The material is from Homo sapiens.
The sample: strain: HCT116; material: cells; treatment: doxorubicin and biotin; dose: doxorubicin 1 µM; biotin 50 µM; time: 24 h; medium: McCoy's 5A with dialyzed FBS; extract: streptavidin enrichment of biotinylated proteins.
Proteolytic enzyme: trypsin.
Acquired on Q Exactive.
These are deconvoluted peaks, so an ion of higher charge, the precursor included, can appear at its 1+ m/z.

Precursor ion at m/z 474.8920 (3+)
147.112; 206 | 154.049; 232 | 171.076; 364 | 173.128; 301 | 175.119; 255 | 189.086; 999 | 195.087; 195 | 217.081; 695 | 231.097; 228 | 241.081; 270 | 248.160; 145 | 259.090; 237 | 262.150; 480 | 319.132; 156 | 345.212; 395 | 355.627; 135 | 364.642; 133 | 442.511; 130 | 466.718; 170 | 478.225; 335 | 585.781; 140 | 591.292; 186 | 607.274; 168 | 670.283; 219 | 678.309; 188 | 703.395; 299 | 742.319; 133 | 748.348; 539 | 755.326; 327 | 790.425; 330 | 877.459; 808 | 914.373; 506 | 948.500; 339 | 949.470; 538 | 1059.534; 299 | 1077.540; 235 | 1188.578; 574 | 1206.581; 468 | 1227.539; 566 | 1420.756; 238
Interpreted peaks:
y1	147.112
a2	189.086
b2	217.081
internal-TE	231.097
internal-EE-H2O	241.081
y2	248.160
internal-EE	259.090
y3	345.212
y6	703.395
y7	790.425
y8	877.459
y9	948.500
y10-H2O	1059.534
y10	1077.540
y11-H2O	1188.578
y11	1206.581
Candidate sequences:
  SEEEASSTEKPTK: very strong
Modifications: none | Calculated monoisotopic mass: 1421.6522 Da | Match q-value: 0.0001 | Protein: Nucleolar protein 12 (NOL12, Q9UGY1) | Protein positions: 134-146 | Protein's organism: Homo sapiens